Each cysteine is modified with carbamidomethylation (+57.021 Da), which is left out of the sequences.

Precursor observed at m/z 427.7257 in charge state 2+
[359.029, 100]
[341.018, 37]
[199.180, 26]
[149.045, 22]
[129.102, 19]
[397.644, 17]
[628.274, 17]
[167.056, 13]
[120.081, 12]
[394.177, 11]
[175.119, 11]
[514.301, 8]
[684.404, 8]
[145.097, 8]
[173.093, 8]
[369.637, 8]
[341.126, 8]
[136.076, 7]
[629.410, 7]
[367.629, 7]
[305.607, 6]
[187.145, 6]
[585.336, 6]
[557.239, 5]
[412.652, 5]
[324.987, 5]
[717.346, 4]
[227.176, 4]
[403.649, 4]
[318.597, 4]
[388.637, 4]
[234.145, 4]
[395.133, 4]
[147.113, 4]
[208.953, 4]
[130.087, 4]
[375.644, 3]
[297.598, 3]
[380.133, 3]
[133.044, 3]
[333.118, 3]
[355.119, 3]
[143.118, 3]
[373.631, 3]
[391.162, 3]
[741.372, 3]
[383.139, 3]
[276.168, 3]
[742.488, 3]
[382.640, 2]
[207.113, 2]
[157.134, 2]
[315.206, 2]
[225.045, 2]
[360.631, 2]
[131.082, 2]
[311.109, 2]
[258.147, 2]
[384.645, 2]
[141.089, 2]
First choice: LIAYCSK
Confidence in the match: high, 99%
Elemental formula: C38H63N9O11S
Matched intensity: 21%
Fragment ions:
[359.029, 100] [?]
[341.018, 37] [?]
[199.180, 26] [a2]
[149.045, 22] [?]
[129.102, 19] [y1-H2O]
[397.644, 17] [?]
[628.274, 17] [y5]
[167.056, 13] [?]
[120.081, 12] [?]
[394.177, 11] [y3]
[175.119, 11] [?]
[514.301, 8] [?]
[684.404, 8] [?]
[145.097, 8] [?]
[173.093, 8] [?]
[369.637, 8] [?]
[341.126, 8] [?]
[136.076, 7] [imm. Y]
[629.410, 7] [?]
[367.629, 7] [?]
[305.607, 6] [?]
[187.145, 6] [?]
[585.336, 6] [?]
[557.239, 5] [y4]
[412.652, 5] [?]
[324.987, 5] [?]
[717.346, 4] [?]
[227.176, 4] [b2]
[403.649, 4] [?]
[318.597, 4] [?]
[388.637, 4] [?]
[234.145, 4] [y2]
[395.133, 4] [?]
[147.113, 4] [y1]
[208.953, 4] [?]
[130.087, 4] [y1-NH3]
[375.644, 3] [?]
[297.598, 3] [?]
[380.133, 3] [?]
[133.044, 3] [imm. C(cam)]
[333.118, 3] [?]
[355.119, 3] [?]
[143.118, 3] [?]
[373.631, 3] [?]
[391.162, 3] [?]
[741.372, 3] [?]
[383.139, 3] [?]
[276.168, 3] [?]
[742.488, 3] [?]
[382.640, 2] [?]
[207.113, 2] [?]
[157.134, 2] [?]
[315.206, 2] [?]
[225.045, 2] [?]
[360.631, 2] [?]
[131.082, 2] [?]
[311.109, 2] [?]
[258.147, 2] [?]
[384.645, 2] [?]
[141.089, 2] [?]

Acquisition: Digested with trypsin. MS instrument: Q Exactive HF.